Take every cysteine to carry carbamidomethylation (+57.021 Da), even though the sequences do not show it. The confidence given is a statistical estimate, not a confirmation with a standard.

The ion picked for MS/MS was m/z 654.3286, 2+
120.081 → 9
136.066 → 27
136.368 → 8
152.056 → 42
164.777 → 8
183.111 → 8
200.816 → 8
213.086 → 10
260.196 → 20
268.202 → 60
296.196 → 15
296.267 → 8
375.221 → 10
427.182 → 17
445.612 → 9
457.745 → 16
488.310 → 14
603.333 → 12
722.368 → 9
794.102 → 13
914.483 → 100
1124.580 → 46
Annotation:
183.111	b2-98
213.086	int PD
260.196	y2
296.196	b3-98
375.221	y3
427.182	int PDVD
457.745	y8(2+)
488.310	y4
603.333	y5
722.368	b7-98
914.483	y8
ID: IS(+79.97)IPDVDLDLK
Match probability: 0.99
Lower-ranked matches: n/a
Modified residues: phosphorylation on S2 | Elemental formula: C55H95N12O22P | Mass error: +0.4 ppm | Matched intensity: 49% | Backbone bonds with an ion: 5 of 10 | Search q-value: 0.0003 | Taxon: Homo sapiens | Observed mass: 1306.643 Da

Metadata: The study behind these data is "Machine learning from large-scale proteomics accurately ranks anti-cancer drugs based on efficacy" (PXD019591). The sample originates from Homo sapiens. Urea lysis, trypsin digestion, Oasis HLB desalting, TiO2 phosphopeptide enrichment; LC-MS/MS on Dionex UltiMate 3000 with Q Exactive Plus, 60 min gradient, data-dependent HCD acquisition. The sample: material: cancer cell line. Protease: trypsin. The peptides were measured on Q Exactive Plus.